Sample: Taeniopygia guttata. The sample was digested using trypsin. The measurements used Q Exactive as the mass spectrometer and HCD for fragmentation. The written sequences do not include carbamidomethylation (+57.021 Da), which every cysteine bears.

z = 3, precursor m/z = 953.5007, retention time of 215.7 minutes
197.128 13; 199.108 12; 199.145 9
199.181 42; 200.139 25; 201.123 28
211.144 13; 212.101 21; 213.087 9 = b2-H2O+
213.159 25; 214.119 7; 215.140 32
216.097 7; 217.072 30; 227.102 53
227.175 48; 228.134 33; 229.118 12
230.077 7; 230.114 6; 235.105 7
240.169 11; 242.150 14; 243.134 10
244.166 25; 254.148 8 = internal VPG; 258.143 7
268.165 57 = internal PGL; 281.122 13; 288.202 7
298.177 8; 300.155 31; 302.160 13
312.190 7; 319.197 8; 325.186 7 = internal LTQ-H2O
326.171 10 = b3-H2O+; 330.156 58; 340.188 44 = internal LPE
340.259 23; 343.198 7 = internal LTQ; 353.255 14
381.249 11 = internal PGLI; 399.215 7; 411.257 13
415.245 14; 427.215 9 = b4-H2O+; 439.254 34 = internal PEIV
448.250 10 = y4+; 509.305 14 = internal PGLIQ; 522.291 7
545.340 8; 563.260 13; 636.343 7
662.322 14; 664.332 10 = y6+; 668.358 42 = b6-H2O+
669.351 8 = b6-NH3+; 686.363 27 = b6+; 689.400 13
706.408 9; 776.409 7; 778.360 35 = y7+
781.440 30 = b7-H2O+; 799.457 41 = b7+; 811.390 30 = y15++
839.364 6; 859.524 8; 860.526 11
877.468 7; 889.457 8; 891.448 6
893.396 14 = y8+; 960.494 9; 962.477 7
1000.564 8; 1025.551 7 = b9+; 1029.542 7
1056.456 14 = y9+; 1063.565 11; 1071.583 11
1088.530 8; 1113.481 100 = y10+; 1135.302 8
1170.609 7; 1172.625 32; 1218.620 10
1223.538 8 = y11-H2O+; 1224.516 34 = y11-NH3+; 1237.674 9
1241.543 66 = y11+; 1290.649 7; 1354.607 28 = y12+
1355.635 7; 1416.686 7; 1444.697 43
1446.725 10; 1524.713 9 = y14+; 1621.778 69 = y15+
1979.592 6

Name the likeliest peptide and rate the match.
ETLTQLLPEIVPGLIQGYDNSESSVR (0.99)

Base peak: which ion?
The annotation at m/z 1113.481 is y10+, which stands for the last 10 residues (GYDNSESSVR), charge 1+.